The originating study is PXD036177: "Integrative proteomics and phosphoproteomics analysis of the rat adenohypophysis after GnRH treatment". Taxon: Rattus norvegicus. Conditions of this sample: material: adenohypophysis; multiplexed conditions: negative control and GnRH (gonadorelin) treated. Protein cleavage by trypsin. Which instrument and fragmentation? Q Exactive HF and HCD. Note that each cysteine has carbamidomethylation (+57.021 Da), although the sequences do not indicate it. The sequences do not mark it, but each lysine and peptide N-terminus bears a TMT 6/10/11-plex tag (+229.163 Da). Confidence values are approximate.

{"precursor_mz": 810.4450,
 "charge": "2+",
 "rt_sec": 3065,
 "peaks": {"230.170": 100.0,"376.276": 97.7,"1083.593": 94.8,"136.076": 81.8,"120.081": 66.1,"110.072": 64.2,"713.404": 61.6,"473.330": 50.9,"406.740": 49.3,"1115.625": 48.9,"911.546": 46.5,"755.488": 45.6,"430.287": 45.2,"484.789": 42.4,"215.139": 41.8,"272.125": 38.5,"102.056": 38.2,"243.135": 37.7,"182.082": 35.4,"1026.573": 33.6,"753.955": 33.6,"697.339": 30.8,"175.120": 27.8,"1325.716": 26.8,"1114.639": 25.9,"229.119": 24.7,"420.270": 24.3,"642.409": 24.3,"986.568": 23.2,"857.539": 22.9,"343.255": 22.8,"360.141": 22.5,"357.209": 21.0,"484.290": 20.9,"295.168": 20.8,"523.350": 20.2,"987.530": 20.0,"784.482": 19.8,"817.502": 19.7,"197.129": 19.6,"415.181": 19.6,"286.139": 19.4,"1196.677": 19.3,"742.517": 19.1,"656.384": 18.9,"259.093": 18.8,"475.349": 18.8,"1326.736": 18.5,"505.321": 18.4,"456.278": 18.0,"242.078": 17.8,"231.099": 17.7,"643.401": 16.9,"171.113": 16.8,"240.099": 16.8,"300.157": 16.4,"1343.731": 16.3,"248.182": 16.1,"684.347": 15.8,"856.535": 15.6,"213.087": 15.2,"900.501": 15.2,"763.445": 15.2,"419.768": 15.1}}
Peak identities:
y(1) +Y 182.08
y(2) +I 295.17
b(2) +SL 430.29
b(4) +PE 656.38
b(5) +G 713.40
b(7) +VV 911.55
b(8) +D 1026.57
b(9) +G 1083.59
b(10) +I 1196.68
b(11) +E 1325.72
internal-VDG 272.13
internal-EGV 286.14
internal-GIE 300.16
internal-DGIE 415.18
imm. E 102.06
imm. Y 136.08
intact tag 230.17
Assignment: SLPEGVVDGIEIY (confidence 0.98)
Theoretical neutral mass: 1618.8657 Da
Precursor error: +6.0 ppm
From protein: Inter-alpha-trypsin inhibitor heavy chain H3 (Itih3, Q63416)
Residues: 34-46
Organism: Rattus norvegicus
Order not fixed by the main ion series: S1-L2, P3-E4